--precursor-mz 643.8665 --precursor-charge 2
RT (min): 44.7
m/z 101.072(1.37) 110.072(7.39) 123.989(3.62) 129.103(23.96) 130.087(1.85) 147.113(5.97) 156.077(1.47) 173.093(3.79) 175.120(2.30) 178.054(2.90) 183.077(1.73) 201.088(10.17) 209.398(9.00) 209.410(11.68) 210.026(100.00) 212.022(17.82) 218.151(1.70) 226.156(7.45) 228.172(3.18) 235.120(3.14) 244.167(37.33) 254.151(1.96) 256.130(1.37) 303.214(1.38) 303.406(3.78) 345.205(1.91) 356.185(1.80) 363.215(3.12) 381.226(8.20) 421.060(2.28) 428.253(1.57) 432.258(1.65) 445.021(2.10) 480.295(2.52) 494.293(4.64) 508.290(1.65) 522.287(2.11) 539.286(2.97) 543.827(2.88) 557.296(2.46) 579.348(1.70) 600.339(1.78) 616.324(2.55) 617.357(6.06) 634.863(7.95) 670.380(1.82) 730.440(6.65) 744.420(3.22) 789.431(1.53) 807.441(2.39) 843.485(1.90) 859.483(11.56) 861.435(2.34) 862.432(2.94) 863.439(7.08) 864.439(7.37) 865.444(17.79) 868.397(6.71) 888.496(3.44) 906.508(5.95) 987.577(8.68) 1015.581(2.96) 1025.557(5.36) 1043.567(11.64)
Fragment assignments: 147.113 = y1, 244.167 = y2, 381.226 = y3, 480.295 = y4, 617.357 = y5, 730.440 = y6, 859.483 = y7, 987.577 = y8, 494.293 = y8++, 543.827 = y9++, 579.348 = y10++, 201.088 = b2, 428.253 = b4, 557.296 = b5, 670.380 = b6, 807.441 = b7, 906.508 = b8, 1043.567 = b9, 522.287 = b9++, 129.103 = y1-H2O, 130.087 = y1-NH3, 226.156 = y2-H2O, 363.215 = y3-H2O, 183.077 = b2-H2O, 539.286 = b5-H2O, 789.431 = b7-H2O, 888.496 = b8-H2O, 1025.557 = b9-H2O, 173.093 = a2, 634.863 = prec-H2O++, 508.290 = internal KEIH, 110.072 = Imm-H
Suggested sequence: EAVKEIHVHPK (0.99)
Mods: none; Elemental formula: C58H95N17O16; Calculated monoisotopic mass: 1285.7143 Da; Error: +3.2 ppm; Explained intensity: 47%; Backbone bonds with an ion: 10 of 10; Order not shown by the fragments: none

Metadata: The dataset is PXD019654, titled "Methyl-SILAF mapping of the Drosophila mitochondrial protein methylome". Source species: Drosophila melanogaster. Larvae grown on holidic food with light or isotope-labelled serine; total larval proteins reduced, alkylated, trypsin-digested, desalted on C18; LC-MS/MS on Q Exactive HF. For digestion, trypsin was used. Fragmented by HCD.